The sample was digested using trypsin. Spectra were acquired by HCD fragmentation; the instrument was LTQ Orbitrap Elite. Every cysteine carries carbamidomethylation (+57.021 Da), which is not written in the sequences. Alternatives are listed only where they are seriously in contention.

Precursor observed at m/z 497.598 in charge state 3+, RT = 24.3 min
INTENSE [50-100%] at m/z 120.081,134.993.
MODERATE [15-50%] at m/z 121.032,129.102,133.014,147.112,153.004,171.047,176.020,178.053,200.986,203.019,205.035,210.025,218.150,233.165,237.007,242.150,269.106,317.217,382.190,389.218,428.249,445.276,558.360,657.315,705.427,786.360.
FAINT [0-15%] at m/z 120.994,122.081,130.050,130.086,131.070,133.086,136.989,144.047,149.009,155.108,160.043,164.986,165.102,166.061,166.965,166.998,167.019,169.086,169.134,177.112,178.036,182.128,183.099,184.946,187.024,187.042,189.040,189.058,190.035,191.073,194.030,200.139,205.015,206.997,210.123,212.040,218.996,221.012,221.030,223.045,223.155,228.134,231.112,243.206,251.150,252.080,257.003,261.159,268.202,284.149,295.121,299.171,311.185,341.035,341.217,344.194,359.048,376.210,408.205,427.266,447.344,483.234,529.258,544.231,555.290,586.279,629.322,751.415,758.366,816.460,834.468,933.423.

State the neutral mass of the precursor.
The neutral mass is 1489.772 Da, from (m/z − 1.00728) × 3.

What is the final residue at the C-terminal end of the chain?
K = lysine.

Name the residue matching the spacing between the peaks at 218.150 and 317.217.
The gap is 99.067, which matches valine (V), residue mass 99.068.

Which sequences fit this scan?
MHIFGAEFIQVAK (almost certain)

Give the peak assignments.
120.08 -> imm(F), 269.11 -> b2, 382.19 -> b3, 558.36 -> y5, 445.28 -> y4, 428.25 -> y4-NH3, 317.22 -> y3, 218.15 -> y2, 705.43 -> y6, 129.10 -> y1-H2O, 657.32 -> b6, 147.11 -> y1, 786.36 -> b7, 389.22 -> int(FIQ), 427.27 -> y4-H2O, 586.28 -> b5, 200.14 -> y2-H2O, 130.09 -> y1-NH3, 629.32 -> a6, 933.42 -> b8, 341.22 -> int(IQV), 299.17 -> int(QVA), 529.26 -> b4, 834.47 -> y7, 758.37 -> a7, 816.46 -> y7-H2O

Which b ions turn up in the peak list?
b2, b3, b4, b5, b6, b7 and b8.

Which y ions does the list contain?
y1, y2, y3, y4, y5, y6 and y7.

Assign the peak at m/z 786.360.
The signal at m/z 786.360 is annotated b7: the first 7 residues (MHIFGAE), charge 1+.

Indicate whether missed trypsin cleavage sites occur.
No missed sites.